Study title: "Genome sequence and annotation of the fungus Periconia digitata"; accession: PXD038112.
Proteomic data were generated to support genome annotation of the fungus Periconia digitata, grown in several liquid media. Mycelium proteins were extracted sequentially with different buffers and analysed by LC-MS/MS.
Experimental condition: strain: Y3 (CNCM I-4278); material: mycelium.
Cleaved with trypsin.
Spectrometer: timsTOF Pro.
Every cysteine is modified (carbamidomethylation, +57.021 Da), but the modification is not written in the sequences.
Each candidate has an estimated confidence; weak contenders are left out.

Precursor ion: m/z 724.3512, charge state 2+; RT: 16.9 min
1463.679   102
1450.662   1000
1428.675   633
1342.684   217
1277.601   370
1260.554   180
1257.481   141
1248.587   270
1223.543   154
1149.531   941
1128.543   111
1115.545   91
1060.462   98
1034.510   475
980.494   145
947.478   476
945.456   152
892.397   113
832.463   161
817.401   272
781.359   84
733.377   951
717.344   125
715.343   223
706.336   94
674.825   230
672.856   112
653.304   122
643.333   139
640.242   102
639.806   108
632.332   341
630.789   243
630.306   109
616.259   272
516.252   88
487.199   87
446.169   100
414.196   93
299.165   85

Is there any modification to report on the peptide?
No, there is none to report.

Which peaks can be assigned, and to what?
- y5, 632.332
- y6 +T, 733.377
- y7 +V, 832.463
- y8 +D, 947.478
- y9 +S, 1034.510
- y10 +D, 1149.531
- y11 +Q, 1277.601
- y12^2 +A, 674.825
- b4, 414.196
- b6 +SD, 616.259
- y11-NH3, 1260.554
- y11-H2O^2, 630.306
- y11-NH3^2, 630.789
- p-H2O^2, 715.343

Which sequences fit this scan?
VAQDSDVTQTLDR (confident, 99%)